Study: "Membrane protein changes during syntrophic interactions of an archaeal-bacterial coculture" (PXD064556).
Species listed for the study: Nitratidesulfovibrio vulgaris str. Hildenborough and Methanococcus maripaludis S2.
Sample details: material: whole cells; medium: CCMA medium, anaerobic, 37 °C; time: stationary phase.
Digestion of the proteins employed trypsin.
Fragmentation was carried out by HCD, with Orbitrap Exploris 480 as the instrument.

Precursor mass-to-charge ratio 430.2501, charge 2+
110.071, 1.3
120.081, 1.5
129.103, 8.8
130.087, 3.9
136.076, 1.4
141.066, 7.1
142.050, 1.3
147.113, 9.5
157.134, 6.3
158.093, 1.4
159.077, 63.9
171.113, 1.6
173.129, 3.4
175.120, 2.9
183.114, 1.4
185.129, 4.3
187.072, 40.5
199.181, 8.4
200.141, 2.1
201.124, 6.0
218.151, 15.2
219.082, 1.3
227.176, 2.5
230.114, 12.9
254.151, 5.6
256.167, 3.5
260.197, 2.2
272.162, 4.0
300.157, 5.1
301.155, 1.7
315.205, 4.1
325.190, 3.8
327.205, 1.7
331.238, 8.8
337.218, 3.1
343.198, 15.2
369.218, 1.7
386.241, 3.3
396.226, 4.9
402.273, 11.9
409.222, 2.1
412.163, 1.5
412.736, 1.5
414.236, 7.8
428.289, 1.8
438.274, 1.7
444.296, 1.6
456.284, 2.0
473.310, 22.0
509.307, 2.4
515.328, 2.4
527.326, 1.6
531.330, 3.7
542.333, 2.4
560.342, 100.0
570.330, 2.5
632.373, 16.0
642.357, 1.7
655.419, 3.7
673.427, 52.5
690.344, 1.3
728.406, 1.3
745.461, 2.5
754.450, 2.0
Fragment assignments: 147.113: y1; 218.151: y2; 331.238: y3; 402.273: y4; 473.310: y5; 560.342: y6; 673.427: y7; 337.218: y7++; 187.072: b2; 300.157: b3; 129.103: y1-H2O; 130.087: y1-NH3; 200.141: y2-H2O; 201.124: y2-NH3; 456.284: y5-NH3; 542.333: y6-H2O; 655.419: y7-H2O; 159.077: a2; 272.162: a3; 157.134: internal-AL-CO; 185.129: internal-AL; 230.114: internal-SAA; 256.167: internal-AAL; 327.205: internal-AALA; 343.198: internal-ALSA
Candidates, best first:
1) DALSAALAK 99%
Elemental formula: C37H66N10O13
Precursor mass error: +5.3 ppm
Bonds covered: 7 of 8
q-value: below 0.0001
Protein: Elongation factor G (fusA, Q72CI3)
Location: 422-430
Organism: Nitratidesulfovibrio vulgaris
Precursor neutral mass: 858.486 Da